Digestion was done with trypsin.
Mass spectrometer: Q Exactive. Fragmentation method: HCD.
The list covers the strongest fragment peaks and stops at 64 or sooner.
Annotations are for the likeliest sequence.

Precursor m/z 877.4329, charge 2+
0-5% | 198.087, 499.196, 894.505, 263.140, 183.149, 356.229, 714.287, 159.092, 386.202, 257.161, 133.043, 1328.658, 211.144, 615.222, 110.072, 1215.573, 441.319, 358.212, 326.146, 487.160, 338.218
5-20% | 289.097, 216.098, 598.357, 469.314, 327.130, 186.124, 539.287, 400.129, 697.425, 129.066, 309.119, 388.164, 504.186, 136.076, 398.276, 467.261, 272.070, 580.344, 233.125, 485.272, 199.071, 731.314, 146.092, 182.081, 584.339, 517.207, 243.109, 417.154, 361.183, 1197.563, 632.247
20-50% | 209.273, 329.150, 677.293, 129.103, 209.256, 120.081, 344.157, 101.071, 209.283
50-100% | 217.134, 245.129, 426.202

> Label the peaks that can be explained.
ion	m/z
Imm-Q	101.07
Imm-F	120.08
Imm-C(cam)	133.04
Imm-Y	136.08
y1	182.08
b2-H2O	198.09
b2-NH3	199.07
b2	216.10
internal AGK	257.16
b3-H2O	326.15
b3-NH3	327.13
y2	329.15
b3	344.16
internal AGKV	356.23
internal LPF	358.21
internal EAGK	386.20
internal C[+57.0215]QV	388.16
internal GKVL	398.28
internal QC[+57.0215]Q	417.15
y3	426.20
b4-NH3	487.16
b4	504.19
internal C[+57.0215]QVE	517.21
y4	539.29
b5-NH3	615.22
b5	632.25
b6-NH3	714.29
b6	731.31
y8	894.51
b11-H2O	1197.56
b11	1215.57
b12	1328.66

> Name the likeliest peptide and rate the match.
{"TNQC[+57.0215]QVEAGKVLPFY": 0.99}